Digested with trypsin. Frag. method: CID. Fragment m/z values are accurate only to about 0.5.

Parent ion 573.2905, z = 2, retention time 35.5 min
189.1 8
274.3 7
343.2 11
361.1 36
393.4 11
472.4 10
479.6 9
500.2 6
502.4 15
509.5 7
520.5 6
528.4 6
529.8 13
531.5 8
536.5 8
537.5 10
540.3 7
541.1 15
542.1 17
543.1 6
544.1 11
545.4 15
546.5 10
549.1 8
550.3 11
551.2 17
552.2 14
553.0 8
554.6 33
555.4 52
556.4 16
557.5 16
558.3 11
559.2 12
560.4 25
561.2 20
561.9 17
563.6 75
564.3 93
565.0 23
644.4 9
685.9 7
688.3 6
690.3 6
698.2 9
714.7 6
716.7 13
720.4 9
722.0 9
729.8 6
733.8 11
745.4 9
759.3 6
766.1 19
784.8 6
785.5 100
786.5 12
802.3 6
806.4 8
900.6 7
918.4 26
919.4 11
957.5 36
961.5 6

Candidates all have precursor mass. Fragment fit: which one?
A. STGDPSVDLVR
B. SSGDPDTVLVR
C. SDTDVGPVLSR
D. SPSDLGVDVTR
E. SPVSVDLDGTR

A fits best. For the b and y ions, the match counts are 14 for A, 4 for B, 2 for C, 5 for D and 4 for E.

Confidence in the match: 90%
Ion assignments: y2 = 274.3, y4 = 502.4, y6 = 688.3, y7 = 785.5, y7^2 = 393.4, y8 = 900.6, y9 = 957.5, y9^2 = 479.6, y10^2 = 529.8, b2 = 189.1, b4 = 361.1, b6 = 545.4, b7 = 644.4, b8 = 759.3, b4-18 = 343.2, precursor-18^2 = 564.3, y7 iso1 = 786.5